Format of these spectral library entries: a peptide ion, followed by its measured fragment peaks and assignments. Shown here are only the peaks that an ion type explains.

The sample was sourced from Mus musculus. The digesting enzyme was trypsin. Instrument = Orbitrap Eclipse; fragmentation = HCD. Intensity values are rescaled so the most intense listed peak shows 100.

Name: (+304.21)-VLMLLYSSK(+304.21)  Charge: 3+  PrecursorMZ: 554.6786
648.408 100 [b3+]; 761.492 72 [b4+]; 517.367 60 [b2+]; 136.076 44 [Imm-Y]; 625.385 38 [y3+]; 538.353 33 [y2+]; 451.320 30 [y1+]; 404.283 27 [b1+]; 874.576 14 [b5+]; 788.448 14 [y4+]
376.288 9 [a1+]; 733.496 9 [a4+]; 620.414 7 [a3+]; 305.215 5 [cleaved tag]; 489.370 4 [a2+]
Confidence: confident

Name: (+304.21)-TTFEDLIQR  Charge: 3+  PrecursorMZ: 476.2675
120.081 100 [Imm-F]; 507.310 100 [b2+]; 644.373 82 [y5+]; 416.262 66 [y3+]; 529.346 53 [y4+]; 489.300 51 [b2-H2O+]; 773.416 49 [y6+]; 898.449 46 [b5+]; 654.379 42 [b3+]; 406.263 36 [b1+]
303.178 35 [y2+]; 175.119 27 [y1+]; 755.406 24 [y6-H2O+]; 286.152 20 [y2-NH3+]; 626.384 19 [a3+]; 479.316 11 [a2+]; 636.368 11 [b3-H2O+]; 783.421 9 [b4+]; 201.124 9 [int(DL-CO)]; 245.077 7 [int(ED)]
920.484 6 [y7+]; 399.236 6 [y3-NH3+]; 305.215 6 [cleaved tag]; 249.124 6 [int(TF)]; 277.119 5 [int(FE)]; 227.067 5 [int(ED-H2O)]; 229.119 5 [int(DL)]; 242.150 5 [int(IQ)]; 378.268 4 [a1+]; 627.347 4 [y5-NH3+]
392.146 4 [int(FED)]; 358.161 4 [int(EDL)]; 1011.532 4 [b6+]; 221.129 4 [int(TF-CO)]; 199.181 4 [int(LI-CO)]; 158.093 3 [y1-NH3+]; 512.320 3 [y4-NH3+]; 880.438 3 [b5-H2O+]; 285.168 2 [y2-H2O+]; 756.397 2 [y6-NH3+]
342.203 2 [int(DLI)]; 208.635 2 [y3++]; 157.109 1 [y1-H2O+]; 217.082 1 [int(ED-CO)]; 340.151 1 [int(EDL-H2O)]; 902.474 1 [y7-H2O+]; 227.176 1 [int(LI)]
Confidence: confident

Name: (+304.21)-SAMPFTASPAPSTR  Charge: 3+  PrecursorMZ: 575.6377
594.324 100 [b3+]; 628.342 48 [y6+]; 463.284 36 [b2+]; 715.374 23 [y7+]; 460.252 20 [y4+]; 786.411 18 [y8+]; 887.458 14 [y9+]; 566.330 12 [a3+]; 443.225 10 [y4-NH3+]; 838.445 9 [b5+]
217.134 8 [int(PF-CO)]; 531.289 8 [y5+]; 392.247 7 [b1+]; 1034.526 5 [y10+]; 869.448 5 [y9-H2O+]; 346.176 4 [y3-NH3+]; 245.129 4 [int(PF)]; 435.289 4 [a2+]; 175.119 4 [y1+]; 314.675 3 [y6++]
768.401 3 [y8-H2O+]; 1016.516 3 [y10-H2O+]; 810.450 3 [a5+]; 141.102 3 [int(PA-CO)]; 611.315 3 [y6-NH3+]; 169.097 3 [int(PA)]; 921.482 3 [b6-H2O+]; 445.273 3 [b2-H2O+]; 1113.568 2 [y11-H2O+]; 185.092 2 [int(SP)]
230.630 2 [y4++]; 1131.579 2 [y11+]; 939.493 2 [b6+]; 238.119 2 [int(ASP-H2O)]; 697.363 2 [y7-H2O+]; 259.140 2 [y2-NH3+]; 157.097 2 [int(SP-CO)]; 173.092 2 [int(TA)]; 145.097 1 [int(TA-CO)]; 256.129 1 [int(ASP)]
249.124 1 [int(FT)]; 305.215 1 [cleaved tag]; 514.262 1 [y5-NH3+]; 698.347 1 [y7-NH3+]; 363.199 1 [y3+]; 610.330 1 [y6-H2O+]; 276.167 1 [y2+]; 120.081 1 [Imm-F]
Confidence: confident

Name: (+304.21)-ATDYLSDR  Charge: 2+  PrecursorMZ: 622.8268
653.326 100 [y5+]; 175.119 61 [y1+]; 592.327 46 [b3+]; 755.390 32 [b4+]; 360.152 14 [y3-NH3+]; 868.474 11 [b5+]; 136.076 11 [Imm-Y]; 376.252 10 [b1+]; 158.093 8 [y1-NH3+]; 869.401 8 [y7+]
273.120 7 [y2-NH3+]; 727.396 7 [a4+]; 768.353 6 [y6+]; 380.146 6 [int(TDY)]; 613.820 5 [parent-H2O++]; 377.178 5 [y3+]; 477.299 5 [b2+]; 490.262 5 [y4+]; 473.236 4 [y4-NH3+]; 305.215 4 [cleaved tag]
348.257 3 [a1+]; 840.479 3 [a5+]; 636.300 3 [y5-NH3+]; 290.147 3 [y2+]; 112.087 2 [Imm-R-NH3]; 751.326 2 [y6-NH3+]; 203.066 2 [int(SD)]; 635.316 2 [y5-H2O+]; 750.343 2 [y6-H2O+]; 277.155 2 [int(YL)]
249.159 2 [int(YL-CO)]; 175.071 1 [int(SD-CO)]; 955.509 1 [b6+]
Confidence: confident